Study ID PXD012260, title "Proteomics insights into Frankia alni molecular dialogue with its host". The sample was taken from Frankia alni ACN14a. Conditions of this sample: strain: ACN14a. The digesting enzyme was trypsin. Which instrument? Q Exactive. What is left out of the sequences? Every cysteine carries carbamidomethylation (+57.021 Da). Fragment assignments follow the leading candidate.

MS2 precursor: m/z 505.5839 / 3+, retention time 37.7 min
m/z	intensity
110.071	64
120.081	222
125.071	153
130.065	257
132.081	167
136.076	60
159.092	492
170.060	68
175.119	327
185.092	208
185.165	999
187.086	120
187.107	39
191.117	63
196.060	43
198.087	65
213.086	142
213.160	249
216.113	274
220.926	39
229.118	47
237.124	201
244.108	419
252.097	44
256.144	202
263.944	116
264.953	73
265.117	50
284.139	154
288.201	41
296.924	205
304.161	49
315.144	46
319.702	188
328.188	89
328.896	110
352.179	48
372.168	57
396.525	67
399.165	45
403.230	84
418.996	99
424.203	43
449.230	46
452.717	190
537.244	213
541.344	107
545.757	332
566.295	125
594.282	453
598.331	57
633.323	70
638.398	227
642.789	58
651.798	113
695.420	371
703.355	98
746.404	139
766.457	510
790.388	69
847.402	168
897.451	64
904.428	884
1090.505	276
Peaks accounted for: 175.119 -> y1 +R | 304.161 -> y2 +E | 403.230 -> y3 +V | 566.295 -> y4 +Y | 703.355 -> y5 +H | 352.179 -> y5++ | 790.388 -> y6 +S | 847.402 -> y7 +G | 424.203 -> y7++ | 904.428 -> y8 +G | 452.717 -> y8++ | 1090.505 -> y9 +W | 545.757 -> y9++ | 594.282 -> y10++ +P | 396.525 -> y10+++ | 651.798 -> y11++ +D | 213.160 -> b2 +VI | 328.188 -> b3 +D | 537.244 -> y9-NH3++ | 642.789 -> y11-H2O++ | 185.165 -> a2 | 185.092 -> int(DP-CO) | 213.086 -> int(DP) | 216.113 -> int(WG-CO) | 229.118 -> int(ID) | 244.108 -> int(WG) | 256.144 -> int(PW-CO) | 284.139 -> int(PW) | 399.165 -> int(DPW) | 110.071 -> imm. H | 136.076 -> imm. Y | 159.092 -> imm. W
First choice: VIDPWGGSHYVER - 99%
Theoretical neutral mass: 1513.7314 Da | Precursor mass error: -1.0 ppm | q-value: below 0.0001 | Species: Frankia alni | Observed mass: 1513.730 Da